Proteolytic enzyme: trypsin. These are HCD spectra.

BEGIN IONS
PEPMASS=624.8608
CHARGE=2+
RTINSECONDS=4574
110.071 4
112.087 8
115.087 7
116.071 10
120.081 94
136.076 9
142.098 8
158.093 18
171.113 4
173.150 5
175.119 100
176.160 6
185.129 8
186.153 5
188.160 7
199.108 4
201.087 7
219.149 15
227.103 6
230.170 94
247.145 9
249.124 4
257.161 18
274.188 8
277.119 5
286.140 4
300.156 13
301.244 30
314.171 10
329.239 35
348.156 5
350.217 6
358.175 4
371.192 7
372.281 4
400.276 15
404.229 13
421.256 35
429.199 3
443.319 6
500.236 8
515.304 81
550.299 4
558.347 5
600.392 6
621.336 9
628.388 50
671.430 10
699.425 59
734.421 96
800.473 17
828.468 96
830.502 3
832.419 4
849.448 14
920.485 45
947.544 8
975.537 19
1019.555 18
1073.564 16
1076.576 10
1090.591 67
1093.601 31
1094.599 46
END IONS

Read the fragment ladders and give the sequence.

At charge 2+, a precursor m/z of 624.8608 gives a neutral mass of 1247.707 Da.

y ladder, starting at 19.018 for water plus a proton, read from the C-terminus:
y1 175.119: +156.101 = R
y2 274.188: +99.069 = V
y3 421.256: +147.068 = F
y4 550.299: +129.043 = E
y5 621.336: +71.037 = A
y6 734.421: +113.085 = L/I
y7 849.448: +115.027 = D
y8 920.485: +71.037 = A
From the end of the y ladder to the whole peptide (MH+): 328.23 = V with the terminal +229.16

Beginning at a proton (1.007), read the b ions from the N-terminus:
b1 329.239: +328.232 = V with the terminal +229.16
b2 400.276: +71.037 = A
b3 515.304: +115.028 = D
b4 628.388: +113.084 = L/I
b5 699.425: +71.037 = A
b6 828.468: +129.043 = E
b7 975.537: +147.069 = F
Taking water and the last b ion from MH+ leaves 255.17 = a mass that would fit R + V

The peptide assignment is [TMT6plex]-VADLAEFVR, for which the calculated mass is 1247.708 Da. These steps cannot tell L from I.

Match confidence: 99%
Assignments: imm. R-NH3 112.09 | imm. F 120.08 | y1-NH3 158.09 | y1 175.12 | int. LA 185.13 | int. AE 201.09 | int. FV-CO 219.15 | whole tag 230.17 | int. FV 247.15 | int. EF-CO 249.12 | y2-NH3 257.16 | y2 274.19 | int. EF 277.12 | int. ADL 300.16 | a1 301.24 | int. LAE 314.17 | b1 329.24 | int. AEF 348.16 | int. ADLA 371.19 | a2 372.28 | b2 400.28 | y3-NH3 404.23 | y3 421.26 | int. DLAE 429.20 | b3 515.30 | y4 550.30 | a4 600.39 | y5 621.34 | b4 628.39 | a5 671.43 | b5 699.43 | y6 734.42 | a6 800.47 | b6 828.47 | y7-NH3 832.42 | y7 849.45 | y8 920.49 | a7 947.54 | b7 975.54